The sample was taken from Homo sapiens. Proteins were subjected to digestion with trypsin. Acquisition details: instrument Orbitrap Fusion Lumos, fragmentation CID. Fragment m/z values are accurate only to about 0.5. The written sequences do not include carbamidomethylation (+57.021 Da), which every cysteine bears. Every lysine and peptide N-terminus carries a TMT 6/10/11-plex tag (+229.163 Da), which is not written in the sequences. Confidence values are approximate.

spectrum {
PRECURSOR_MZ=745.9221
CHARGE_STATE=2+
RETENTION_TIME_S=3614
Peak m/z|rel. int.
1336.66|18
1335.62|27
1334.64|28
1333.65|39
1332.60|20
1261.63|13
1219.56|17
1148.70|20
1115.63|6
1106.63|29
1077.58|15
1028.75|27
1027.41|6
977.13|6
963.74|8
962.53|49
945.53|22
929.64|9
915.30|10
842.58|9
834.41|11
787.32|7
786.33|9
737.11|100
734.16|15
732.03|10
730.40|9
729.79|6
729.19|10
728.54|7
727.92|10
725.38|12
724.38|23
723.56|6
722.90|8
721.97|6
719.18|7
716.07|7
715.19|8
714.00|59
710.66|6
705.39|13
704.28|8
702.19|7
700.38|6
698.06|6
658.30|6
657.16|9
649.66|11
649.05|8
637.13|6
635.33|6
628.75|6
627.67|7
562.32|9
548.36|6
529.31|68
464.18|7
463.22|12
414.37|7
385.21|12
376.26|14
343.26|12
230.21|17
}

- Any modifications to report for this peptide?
  No reportable modification.

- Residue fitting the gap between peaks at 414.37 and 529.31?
  Observed 114.94, residue mass 115.03, matched to aspartate (D).

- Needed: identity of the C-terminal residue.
  The residue is lysine (K).

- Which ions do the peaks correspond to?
  376.26 [y1 +K], 562.32 [y2 +W], 834.41 [y5 +GQS], 962.53 [y6 +Q], 1077.58 [y7 +D], 1148.70 [y8 +A], 343.26 [b1 +L], 414.37 [b2 +A], 529.31 [b3 +D], 842.58 [b6 +QGQ], 1115.63 [b8 +SW], 945.53 [y6-NH3], 737.11 [precursor-H2O++]

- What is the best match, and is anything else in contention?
  LADQGQSWK - 99%

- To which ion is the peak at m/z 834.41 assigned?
  The peak at m/z 834.41 comes from y5, that is, the last 5 residues (GQSWK), charge 1+.

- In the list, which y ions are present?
  y1, y2, y5, y6, y7 and y8.